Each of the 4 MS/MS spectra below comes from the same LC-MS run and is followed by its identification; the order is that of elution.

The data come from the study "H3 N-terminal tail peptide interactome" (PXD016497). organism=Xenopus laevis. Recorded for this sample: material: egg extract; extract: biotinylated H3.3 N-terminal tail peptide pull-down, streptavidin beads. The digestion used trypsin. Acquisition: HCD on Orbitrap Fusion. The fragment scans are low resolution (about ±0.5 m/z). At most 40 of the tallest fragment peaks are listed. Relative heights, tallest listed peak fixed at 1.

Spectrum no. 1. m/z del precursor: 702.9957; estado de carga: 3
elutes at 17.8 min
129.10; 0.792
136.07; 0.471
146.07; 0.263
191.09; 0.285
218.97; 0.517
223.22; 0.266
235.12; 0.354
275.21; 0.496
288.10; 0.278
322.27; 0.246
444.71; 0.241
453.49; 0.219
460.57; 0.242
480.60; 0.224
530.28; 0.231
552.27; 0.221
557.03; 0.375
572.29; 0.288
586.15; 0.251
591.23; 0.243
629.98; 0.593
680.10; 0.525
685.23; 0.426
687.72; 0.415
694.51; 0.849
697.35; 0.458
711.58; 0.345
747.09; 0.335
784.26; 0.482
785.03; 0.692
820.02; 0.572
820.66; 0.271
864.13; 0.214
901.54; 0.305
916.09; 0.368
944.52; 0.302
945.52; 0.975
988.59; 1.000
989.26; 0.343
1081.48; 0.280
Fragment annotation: 129.10 = y(1)-H2O+, 136.07 = imm(Y), 191.09 = a(2)+, 218.97 = b(2)+, 275.21 = y(2)+, 288.10 = b(3)-H2O+, 530.28 = b(9)-H2O++, 685.23 = b(6)-H2O+, 697.35 = precursor-H2O+++, 784.26 = y(12)++ or b(13)++, 820.02 = y(13)++, 901.54 = y(14)++, 988.59 = y(16)++
Top candidate: MSSYAYFVQTCREEHKK
Estimated probability: 0.90
Theoretical neutral mass: 2105.9663 Da
Error: -0.5 ppm

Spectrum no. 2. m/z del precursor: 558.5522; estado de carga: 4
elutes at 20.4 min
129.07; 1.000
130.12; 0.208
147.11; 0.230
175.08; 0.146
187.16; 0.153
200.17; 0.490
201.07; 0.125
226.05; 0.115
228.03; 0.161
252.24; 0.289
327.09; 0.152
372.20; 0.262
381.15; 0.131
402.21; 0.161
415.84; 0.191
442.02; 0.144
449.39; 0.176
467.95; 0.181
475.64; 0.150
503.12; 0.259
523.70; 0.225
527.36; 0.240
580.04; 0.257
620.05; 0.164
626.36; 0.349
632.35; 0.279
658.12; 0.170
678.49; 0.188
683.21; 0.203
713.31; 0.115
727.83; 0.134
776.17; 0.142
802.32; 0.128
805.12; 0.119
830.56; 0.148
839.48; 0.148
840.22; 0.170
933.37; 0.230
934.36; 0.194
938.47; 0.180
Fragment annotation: 129.07 = y(1)-H2O+, 147.11 = y(1)+, 200.17 = a(2)+, 228.03 = b(2)+, 252.24 = y(4)++, 381.15 = y(6)++ or b(7)-H2O++, 402.21 = y(3)+, 503.12 = y(4)+, 523.70 = y(9)++, 626.36 = y(16)+++, 632.35 = y(5)+, 678.49 = b(12)++, 830.56 = y(14)-H2O++, 839.48 = y(14)++, 933.37 = y(8)+, 938.47 = y(16)++
Top candidate: NLKPTKPMQFLGDEETVRK
Estimated probability: 0.99
Theoretical neutral mass: 2230.1780 Da
Error: +0.8 ppm

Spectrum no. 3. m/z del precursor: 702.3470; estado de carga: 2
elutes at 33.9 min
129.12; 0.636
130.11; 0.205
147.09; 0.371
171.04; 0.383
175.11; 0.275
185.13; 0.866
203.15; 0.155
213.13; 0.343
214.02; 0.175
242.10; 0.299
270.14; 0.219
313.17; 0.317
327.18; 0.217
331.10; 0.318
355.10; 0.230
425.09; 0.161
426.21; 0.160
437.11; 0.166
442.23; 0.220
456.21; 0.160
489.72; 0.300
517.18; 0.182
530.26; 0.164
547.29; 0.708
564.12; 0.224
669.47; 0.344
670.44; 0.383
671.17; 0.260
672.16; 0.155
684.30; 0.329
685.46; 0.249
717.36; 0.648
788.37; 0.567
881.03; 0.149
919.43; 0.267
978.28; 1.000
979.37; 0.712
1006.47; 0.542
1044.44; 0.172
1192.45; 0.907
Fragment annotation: 129.12 = y(1)-H2O+, 147.09 = y(1)+, 171.04 = b(2)+, 242.10 = b(3)+, 313.17 = b(4)+, 426.21 = b(5)+, 489.72 = y(9)++, 564.12 = y(5)+, 978.28 = y(9)+, 979.37 = y(9)+ isotope
Top candidate: VAAALPGMESSQDK
Estimated probability: 0.95
Theoretical neutral mass: 1402.6762 Da
Error: +2.3 ppm

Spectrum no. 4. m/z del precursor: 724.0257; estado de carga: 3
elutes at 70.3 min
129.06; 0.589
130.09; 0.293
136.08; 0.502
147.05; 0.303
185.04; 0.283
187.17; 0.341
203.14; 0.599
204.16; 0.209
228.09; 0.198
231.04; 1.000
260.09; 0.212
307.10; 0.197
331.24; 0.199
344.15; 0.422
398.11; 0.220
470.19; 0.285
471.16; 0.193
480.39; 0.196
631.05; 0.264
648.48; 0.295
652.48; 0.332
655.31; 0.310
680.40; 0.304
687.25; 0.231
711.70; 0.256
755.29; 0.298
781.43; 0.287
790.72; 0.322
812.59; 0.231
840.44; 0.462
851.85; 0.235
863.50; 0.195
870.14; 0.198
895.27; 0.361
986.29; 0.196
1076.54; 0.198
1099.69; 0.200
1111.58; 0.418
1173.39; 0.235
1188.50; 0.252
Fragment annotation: 129.06 = y(1)-H2O+, 136.08 = imm(Y), 147.05 = y(1)+, 203.14 = a(2)+, 231.04 = b(2)+, 307.10 = y(3)+, 331.24 = b(6)++, 344.15 = b(3)+, 470.19 = y(4)+, 480.39 = y(13)+++, 655.31 = y(12)++, 755.29 = y(14)++, 790.72 = y(15)++, 840.44 = y(16)++
Top candidate: TELFVAAEGIHTGQFVYCGK
Estimated probability: 0.99
Theoretical neutral mass: 2169.0565 Da
Error: -0.6 ppm